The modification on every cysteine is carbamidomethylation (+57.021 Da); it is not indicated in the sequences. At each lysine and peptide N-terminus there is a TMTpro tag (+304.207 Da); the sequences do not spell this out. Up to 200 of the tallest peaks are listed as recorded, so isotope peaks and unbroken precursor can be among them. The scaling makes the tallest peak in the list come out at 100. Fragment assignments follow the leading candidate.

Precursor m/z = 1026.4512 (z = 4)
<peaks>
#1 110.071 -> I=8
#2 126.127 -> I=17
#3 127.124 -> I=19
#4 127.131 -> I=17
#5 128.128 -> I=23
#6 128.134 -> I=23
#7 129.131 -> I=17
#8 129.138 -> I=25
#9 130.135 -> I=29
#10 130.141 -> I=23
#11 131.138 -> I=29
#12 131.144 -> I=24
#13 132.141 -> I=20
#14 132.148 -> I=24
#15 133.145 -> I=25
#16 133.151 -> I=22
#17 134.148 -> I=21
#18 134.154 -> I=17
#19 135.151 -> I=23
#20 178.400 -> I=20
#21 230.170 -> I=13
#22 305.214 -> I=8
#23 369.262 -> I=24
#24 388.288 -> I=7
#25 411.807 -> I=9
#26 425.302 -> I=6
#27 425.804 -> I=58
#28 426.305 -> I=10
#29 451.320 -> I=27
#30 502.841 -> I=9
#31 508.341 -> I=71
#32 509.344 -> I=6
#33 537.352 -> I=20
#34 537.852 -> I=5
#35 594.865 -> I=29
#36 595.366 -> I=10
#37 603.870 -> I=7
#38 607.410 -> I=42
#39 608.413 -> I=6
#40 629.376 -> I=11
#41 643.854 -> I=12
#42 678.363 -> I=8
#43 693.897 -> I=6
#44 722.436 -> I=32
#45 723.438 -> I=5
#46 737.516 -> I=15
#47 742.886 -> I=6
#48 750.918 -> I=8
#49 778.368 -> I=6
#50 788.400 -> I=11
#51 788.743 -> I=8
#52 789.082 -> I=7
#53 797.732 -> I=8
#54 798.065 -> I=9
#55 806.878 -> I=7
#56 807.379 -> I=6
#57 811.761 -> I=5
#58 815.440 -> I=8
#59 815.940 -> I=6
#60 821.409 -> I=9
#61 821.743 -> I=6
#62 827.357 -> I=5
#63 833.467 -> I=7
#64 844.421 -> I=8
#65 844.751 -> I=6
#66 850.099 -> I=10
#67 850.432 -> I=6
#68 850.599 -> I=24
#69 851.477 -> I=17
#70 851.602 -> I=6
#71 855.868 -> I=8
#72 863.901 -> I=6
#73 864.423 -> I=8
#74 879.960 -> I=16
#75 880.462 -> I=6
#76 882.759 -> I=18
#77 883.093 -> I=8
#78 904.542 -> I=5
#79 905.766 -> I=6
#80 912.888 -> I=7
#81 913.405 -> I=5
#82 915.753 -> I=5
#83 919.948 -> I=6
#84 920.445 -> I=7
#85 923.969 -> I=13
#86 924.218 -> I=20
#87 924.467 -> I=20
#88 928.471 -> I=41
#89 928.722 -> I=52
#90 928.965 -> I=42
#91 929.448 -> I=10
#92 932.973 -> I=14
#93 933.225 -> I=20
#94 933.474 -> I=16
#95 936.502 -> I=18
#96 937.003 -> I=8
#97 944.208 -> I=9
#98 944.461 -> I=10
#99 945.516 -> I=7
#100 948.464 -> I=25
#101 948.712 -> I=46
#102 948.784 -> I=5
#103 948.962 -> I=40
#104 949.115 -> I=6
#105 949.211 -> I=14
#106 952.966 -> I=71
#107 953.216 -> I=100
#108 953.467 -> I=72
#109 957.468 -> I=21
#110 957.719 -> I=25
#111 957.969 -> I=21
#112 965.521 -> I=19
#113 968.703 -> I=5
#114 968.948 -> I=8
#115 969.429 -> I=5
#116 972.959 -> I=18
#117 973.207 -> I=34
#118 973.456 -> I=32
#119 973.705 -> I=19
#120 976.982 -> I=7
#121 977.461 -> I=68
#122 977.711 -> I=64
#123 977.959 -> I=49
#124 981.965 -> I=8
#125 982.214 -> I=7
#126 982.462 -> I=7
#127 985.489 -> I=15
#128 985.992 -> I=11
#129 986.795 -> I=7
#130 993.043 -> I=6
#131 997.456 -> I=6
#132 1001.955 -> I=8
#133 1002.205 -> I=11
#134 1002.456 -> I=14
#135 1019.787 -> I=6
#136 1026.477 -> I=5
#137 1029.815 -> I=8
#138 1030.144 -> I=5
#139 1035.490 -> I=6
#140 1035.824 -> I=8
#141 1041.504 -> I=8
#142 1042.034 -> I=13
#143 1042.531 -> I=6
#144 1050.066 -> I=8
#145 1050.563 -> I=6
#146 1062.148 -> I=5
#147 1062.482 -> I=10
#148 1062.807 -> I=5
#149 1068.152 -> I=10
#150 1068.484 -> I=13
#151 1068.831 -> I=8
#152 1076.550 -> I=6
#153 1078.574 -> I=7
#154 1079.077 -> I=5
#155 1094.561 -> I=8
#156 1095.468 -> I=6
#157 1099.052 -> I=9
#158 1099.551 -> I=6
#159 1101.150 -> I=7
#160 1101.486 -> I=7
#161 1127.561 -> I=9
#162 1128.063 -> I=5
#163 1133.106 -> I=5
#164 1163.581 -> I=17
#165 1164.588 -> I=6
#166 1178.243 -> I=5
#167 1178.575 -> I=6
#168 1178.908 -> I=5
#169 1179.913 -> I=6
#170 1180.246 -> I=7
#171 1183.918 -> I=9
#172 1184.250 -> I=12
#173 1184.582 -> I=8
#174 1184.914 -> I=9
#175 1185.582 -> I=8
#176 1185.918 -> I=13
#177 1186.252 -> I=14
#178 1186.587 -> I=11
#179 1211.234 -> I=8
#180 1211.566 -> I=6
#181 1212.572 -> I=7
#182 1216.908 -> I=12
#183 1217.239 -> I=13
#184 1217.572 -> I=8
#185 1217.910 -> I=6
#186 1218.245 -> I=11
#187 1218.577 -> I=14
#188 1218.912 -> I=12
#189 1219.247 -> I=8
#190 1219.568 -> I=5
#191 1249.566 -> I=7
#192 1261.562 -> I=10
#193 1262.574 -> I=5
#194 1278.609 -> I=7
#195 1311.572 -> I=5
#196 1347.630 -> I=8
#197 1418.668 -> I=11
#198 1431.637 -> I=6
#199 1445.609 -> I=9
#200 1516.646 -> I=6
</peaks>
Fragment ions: 451.32 y1+ +K, 508.34 y2+ +G, 607.41 y3+ +V, 722.44 y4+ +D, 851.48 y5+ +E, 965.52 y6+ +N, 1094.56 y7+ +E, 1261.56 y8+ +S(+79.97), 737.52 b1+ +K, 369.26 b1++, 850.60 b2+ +L, 425.80 b2++, 502.84 b4++ +PG, 643.85 b6++ +S(+79.97)D, 833.47 y5-H2O+, 1076.55 y7-H2O+, 1163.58 y8-H3PO4+, 1278.61 y9-H3PO4+, 1445.61 y10-H3PO4+, 1516.65 y11-H3PO4+, 827.36 y12-H3PO4++, 855.87 y13-H3PO4++, 912.89 y14-H3PO4++, 537.35 b5-H3PO4++, 594.87 b6-H3PO4++, 678.36 b7-H3PO4++, 742.89 b8-H3PO4++, 864.42 b10-H3PO4++, 969.43 b11-NH3++, 985.49 b12-H3PO4++, 1042.03 b13-H3PO4++, 1099.05 b14-H3PO4++, 1127.56 b15-H3PO4++, 1001.96 precursor-H3PO4++++, 110.07 imm H, 305.21 intact tag, 126.13 reporter, 127.12 reporter, 127.13 reporter, 128.13 reporter, 128.13 reporter, 129.13 reporter, 129.14 reporter, 130.14 reporter, 130.14 reporter, 131.14 reporter, 131.14 reporter, 132.14 reporter, 132.15 reporter, 133.15 reporter, 133.15 reporter, 134.15 reporter, 134.15 reporter, 135.15 reporter, 426.31 b2++ isotope, 509.34 y2+ isotope, 537.85 b5-H3PO4++ isotope, 595.37 b6-H3PO4++ isotope, 608.41 y3+ isotope, 723.44 y4+ isotope, 851.60 b2+ isotope, 985.99 b12-H3PO4++ isotope, 1002.21 precursor-H3PO4++++ isotope, 1002.46 precursor-H3PO4++++ 2nd isotope, 1042.53 b13-H3PO4++ isotope, 1099.55 b14-H3PO4++ isotope, 1128.06 b15-H3PO4++ isotope, 1164.59 y8-H3PO4+ isotope, 1262.57 y8+ isotope
Interpretation: KLPGS(+79.97)DS(+79.97)ENEELLNGHAS(+79.97)DS(+79.97)ENEDVGK
ID confidence: 99%
Mods: phosphorylation on S5, phosphorylation on S7, phosphorylation on S18 and phosphorylation on S20
Molecular formula: C140[13C]21H263N37[15N]6O72P4
Theoretical neutral mass: 4101.7717 Da
Mass error: +1.0 ppm
Share of listed intensity explained: 38%
Cleavages seen: 12 of 26
Species: Homo sapiens

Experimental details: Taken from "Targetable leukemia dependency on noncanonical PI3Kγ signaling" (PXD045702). The analysed material came from Homo sapiens. Recorded for this sample: extract: phosphopeptide enrichment (Fe-NTA). Cleavage enzyme: trypsin. Run on Orbitrap Fusion Lumos, fragmented with HCD.